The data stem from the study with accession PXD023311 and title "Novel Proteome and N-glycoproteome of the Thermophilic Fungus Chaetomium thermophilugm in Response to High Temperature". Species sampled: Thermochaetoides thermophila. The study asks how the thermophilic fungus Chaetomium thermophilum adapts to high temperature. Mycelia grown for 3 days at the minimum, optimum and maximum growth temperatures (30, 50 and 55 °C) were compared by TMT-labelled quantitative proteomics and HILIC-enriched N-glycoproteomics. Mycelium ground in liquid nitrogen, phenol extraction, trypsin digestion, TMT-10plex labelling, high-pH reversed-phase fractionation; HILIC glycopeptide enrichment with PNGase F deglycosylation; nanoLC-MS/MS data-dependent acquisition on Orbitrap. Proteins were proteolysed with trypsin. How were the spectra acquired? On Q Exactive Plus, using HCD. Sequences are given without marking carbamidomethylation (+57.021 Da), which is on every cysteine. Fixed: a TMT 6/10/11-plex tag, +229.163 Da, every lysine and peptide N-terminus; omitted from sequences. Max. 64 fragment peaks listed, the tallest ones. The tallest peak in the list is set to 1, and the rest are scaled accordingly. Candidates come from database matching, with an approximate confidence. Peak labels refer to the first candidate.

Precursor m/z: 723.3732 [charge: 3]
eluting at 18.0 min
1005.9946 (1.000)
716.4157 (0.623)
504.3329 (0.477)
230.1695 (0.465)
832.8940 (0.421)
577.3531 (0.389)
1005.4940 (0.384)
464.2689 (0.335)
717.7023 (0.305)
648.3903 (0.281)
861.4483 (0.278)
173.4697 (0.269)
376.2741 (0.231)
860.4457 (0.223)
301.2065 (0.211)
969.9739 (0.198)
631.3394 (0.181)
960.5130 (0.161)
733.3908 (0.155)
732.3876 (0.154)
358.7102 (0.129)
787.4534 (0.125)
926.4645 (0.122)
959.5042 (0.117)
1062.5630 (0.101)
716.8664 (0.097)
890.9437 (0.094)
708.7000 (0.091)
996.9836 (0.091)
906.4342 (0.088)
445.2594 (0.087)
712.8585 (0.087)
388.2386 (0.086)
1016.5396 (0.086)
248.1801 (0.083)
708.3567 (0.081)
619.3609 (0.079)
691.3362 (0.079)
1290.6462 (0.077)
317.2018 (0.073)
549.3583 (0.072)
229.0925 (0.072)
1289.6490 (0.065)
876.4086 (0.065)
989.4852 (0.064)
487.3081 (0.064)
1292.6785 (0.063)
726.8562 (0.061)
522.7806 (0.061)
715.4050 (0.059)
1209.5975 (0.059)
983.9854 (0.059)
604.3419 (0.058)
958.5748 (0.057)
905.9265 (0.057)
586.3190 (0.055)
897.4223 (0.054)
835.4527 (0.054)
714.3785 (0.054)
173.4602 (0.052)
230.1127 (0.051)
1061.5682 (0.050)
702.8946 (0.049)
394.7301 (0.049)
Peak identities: nothing assigned
Peptide: not identified